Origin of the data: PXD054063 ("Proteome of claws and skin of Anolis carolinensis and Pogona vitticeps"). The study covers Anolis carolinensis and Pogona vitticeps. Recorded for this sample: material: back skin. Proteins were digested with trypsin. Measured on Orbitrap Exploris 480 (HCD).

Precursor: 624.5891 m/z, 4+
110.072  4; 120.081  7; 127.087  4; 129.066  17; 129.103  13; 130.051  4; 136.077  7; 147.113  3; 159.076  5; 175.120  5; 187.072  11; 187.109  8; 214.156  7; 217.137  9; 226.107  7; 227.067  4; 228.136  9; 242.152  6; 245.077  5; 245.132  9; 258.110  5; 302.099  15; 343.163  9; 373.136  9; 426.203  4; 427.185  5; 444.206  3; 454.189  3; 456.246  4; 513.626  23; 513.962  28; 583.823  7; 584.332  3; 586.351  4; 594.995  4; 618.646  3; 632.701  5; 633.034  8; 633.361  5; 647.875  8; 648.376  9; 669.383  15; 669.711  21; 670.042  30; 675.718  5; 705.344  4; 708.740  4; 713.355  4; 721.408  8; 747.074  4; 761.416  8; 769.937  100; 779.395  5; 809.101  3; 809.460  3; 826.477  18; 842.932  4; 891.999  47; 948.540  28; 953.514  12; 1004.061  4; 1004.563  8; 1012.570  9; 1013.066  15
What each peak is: y1 175.12, y10²⁺ 583.82, y11²⁺ 647.88, y12²⁺ 721.41, y13²⁺ 769.94, y13³⁺ 513.63, y14²⁺ 826.48, y15²⁺ 892.00, y15³⁺ 595.00, y16²⁺ 948.54, y16³⁺ 632.70, y17²⁺ 1012.57, b2 129.07, b3 258.11, b4 373.14, b7 713.36, y13-NH3²⁺ 761.42, y17-NH3²⁺ 1004.06, internal GE-CO 159.08, internal GE 187.07, internal QI-CO 214.16, internal IM-CO 217.14, internal ED-H2O 227.07, internal VQ 228.14, internal QI 242.15, internal ED 245.08, internal IM 245.13, internal GED 302.10, internal DVQ 343.16, internal DVQI 456.25, internal PFKGR 586.35, F immonium 120.08, y13³⁺ isotope 513.96, y16³⁺ isotope 633.03, y11²⁺ isotope 648.38, y17-NH3²⁺ isotope 1004.56, y17²⁺ isotope 1013.07
Peptide candidates:
1. AGEDVQIMIPFKGRPPPTVTWR [confident]
Molecular formula: C114H179N31O30S; Calculated monoisotopic mass: 2494.3155 Da; Precursor error: +4.7 ppm; Backbone bonds with an ion: 12 of 21; Order not shown by the fragments: A1-G2, G13-W21